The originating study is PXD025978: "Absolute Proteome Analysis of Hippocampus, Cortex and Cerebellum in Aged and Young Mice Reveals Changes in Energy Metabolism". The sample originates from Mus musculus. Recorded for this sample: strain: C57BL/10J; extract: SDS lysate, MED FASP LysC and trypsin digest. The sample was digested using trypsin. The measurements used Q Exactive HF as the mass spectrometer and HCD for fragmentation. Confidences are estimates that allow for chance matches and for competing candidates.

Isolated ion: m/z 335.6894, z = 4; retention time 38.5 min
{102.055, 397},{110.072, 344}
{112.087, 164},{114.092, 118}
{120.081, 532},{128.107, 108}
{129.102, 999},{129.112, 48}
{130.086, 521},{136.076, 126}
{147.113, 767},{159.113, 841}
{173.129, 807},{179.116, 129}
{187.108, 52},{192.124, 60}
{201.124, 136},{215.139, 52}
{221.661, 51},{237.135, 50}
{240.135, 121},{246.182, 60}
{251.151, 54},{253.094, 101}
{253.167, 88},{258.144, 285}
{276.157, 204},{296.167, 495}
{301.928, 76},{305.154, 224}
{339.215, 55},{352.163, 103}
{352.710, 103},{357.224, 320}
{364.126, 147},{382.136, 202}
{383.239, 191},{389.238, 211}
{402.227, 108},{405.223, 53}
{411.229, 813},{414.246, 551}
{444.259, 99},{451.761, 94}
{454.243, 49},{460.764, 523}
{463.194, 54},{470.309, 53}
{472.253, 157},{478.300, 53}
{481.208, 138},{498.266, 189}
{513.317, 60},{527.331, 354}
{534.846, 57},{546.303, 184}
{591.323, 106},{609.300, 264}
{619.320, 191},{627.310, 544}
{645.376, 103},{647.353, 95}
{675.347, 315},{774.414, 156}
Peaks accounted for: 102.055 (imm. E) | 110.072 (imm. H) | 112.087 (imm. R-NH3) | 129.102 (y1-H2O+) | 129.112 (imm. R) | 130.086 (y1-NH3+) | 147.113 (y1+) | 173.129 (a2+) | 179.116 (b3++) | 192.124 (y3++) | 201.124 (b2+) | 240.135 (int(LSG-H2O)) | 246.182 (y2+) | 258.144 (int(LSG)) | 305.154 (y5-H2O++) | 339.215 (b3-H2O+) | 352.163 (int(DHV)) | 357.224 (b3+) | 364.126 (int(EDH-H2O)) | 382.136 (int(EDH)) | 383.239 (y3+) | 414.246 (int(RLSG)) | 470.309 (b4+) | 481.208 (int(VEDH)) | 498.266 (y4+) | 609.300 (y5-H2O+) | 627.310 (y5+)
Proposed sequence: SIRLSGVEDHVK
P(correct): 99%
Elemental formula: C57H98N18O19
Observed mass: 1338.728 Da
Cleavage: one end was not made by the enzyme
Residues whose order the peaks leave open: S1-I2, S5-V7